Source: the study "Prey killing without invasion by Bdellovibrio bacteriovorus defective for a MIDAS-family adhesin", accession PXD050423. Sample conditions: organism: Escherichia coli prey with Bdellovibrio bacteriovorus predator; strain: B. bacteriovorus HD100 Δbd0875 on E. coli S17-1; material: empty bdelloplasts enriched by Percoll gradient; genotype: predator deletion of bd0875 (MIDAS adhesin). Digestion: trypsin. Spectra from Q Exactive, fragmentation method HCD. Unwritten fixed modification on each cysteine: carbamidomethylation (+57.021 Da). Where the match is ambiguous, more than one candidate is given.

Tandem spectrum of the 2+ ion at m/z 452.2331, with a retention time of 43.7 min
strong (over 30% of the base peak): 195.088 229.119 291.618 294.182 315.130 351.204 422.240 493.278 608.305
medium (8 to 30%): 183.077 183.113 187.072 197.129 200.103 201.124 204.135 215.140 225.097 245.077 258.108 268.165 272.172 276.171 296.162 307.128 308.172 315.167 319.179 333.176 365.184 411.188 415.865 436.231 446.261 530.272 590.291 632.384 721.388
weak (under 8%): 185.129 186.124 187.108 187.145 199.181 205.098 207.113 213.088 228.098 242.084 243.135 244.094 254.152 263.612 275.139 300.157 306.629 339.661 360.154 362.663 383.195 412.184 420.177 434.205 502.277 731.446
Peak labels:
- y6, 608.305
- y5, 493.278
- y3, 351.204
- y4, 422.240
- y2, 294.182
- LD internal, 229.119
- DAAG internal, 315.130
- b4, 411.188
- b3, 296.162
- LD-28 internal, 201.124
- DA internal, 187.072
- a3, 268.165
- y6-18, 590.291
- DAA internal, 258.108
- b2, 183.077
- AAG internal, 200.103
- y2-18, 276.171
- y7, 721.388
- ALD internal, 300.157
- AL internal, 185.129
- a4, 383.195
- GF internal, 205.098
Candidate: (-17.03)-QALDAAGFK
Match confidence: very high, 99%
PTMs: cyclisation to pyroglutamate on the N-terminus
Formula: C41H62N10O13
Mass error: +2.1 ppm
Matched intensity: 56%
Backbone bonds with an ion: 6 of 8
Observed mass: 902.452 Da
Order not fixed by the main ion series: Q1-A2, F8-K9